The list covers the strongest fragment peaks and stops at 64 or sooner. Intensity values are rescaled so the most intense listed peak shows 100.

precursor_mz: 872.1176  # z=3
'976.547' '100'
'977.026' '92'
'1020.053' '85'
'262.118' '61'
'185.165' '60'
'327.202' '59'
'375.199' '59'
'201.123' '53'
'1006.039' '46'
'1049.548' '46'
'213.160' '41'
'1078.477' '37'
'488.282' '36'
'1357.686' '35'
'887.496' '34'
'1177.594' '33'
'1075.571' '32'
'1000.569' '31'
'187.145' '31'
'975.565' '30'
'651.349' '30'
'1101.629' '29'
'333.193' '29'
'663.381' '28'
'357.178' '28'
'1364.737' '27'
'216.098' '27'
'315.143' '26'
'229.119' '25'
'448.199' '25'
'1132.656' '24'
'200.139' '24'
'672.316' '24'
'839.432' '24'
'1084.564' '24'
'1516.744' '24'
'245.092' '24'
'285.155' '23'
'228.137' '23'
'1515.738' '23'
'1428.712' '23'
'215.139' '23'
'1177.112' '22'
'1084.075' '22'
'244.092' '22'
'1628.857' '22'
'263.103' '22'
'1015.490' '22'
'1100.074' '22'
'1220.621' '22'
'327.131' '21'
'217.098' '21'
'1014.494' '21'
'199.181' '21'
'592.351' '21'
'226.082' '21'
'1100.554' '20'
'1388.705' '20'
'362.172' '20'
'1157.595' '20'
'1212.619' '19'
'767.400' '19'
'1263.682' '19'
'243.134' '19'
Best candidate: FNWQSPILLSAHNQDIVYLGGNK - very high
Mods: none | Elemental formula: C120H180N32O34 | Monoisotopic mass: 2613.3340 Da | Precursor mass error: -1.1 ppm | Intensity explained: 35% | Observed mass: 2613.331 Da
Assigned peaks:
  245.092 b2-NH3
  262.118 b2
  357.178 internal QDI
  375.199 y4
  448.199 b3
  488.282 y5
  651.349 y6
  976.547 y18++
  1020.053 y19++
  1075.571 y20-NH3++
  1084.075 y20++
  1177.112 y21++
  1177.594 b21++
  1220.621 y11
  1357.686 y12
  1428.712 y13
  1515.738 y14
  1516.744 y14 isotope
  1628.857 y15

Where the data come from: The origin of the sample is Maribacter sp. MAR_2009_72. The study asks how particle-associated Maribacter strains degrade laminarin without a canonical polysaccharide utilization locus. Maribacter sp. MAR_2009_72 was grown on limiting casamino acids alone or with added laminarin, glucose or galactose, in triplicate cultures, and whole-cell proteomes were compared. The sample: strain: MAR_2009_72 (DSM 29384); material: cells; medium: HaHa_100V with 0.3 g/L casamino acids; treatment: galactose; dose: 2 g/L; time: harvest at OD600 0.25. Digestion protease: trypsin. Data were collected with HCD fragmentation on Q Exactive HF.